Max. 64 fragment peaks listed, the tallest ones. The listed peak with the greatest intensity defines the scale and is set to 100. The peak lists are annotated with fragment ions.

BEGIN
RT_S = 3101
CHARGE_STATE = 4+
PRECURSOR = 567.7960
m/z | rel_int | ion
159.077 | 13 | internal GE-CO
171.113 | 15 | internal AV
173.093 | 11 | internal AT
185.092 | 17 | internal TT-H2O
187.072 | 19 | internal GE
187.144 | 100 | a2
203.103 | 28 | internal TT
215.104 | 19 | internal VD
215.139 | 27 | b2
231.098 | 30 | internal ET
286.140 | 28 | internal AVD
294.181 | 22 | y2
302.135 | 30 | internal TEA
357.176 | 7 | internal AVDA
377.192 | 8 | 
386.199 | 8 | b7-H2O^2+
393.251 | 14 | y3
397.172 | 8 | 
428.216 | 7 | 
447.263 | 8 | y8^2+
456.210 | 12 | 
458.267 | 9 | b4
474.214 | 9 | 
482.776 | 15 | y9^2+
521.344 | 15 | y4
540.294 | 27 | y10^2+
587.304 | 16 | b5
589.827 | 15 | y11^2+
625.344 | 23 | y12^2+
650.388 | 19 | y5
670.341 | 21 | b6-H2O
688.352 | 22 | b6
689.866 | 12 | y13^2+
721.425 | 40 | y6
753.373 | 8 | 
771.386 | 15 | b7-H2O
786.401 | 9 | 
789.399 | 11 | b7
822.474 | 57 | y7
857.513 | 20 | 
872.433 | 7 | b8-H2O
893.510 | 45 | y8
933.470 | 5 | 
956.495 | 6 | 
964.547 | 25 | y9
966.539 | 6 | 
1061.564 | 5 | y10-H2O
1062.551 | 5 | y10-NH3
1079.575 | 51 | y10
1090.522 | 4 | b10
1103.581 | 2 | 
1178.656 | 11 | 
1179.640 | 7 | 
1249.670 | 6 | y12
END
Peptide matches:
  TLK(+58.01)GETTTEAVDAATAEKVFK (70%)

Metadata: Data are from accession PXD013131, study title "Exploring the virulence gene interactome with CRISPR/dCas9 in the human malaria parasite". The sample was taken from Plasmodium falciparum 3D7. Formaldehyde cross-linked ring-stage parasites, nuclear chromatin sonicated, anti-HA immunoprecipitation of dCas9-3HA, on-bead trypsin/LysC digestion, C18 StageTip desalting; nanoLC-MS/MS data-dependent label-free on Q Exactive HF-X. Digested with trypsin. Acquired on Q Exactive HF-X with HCD.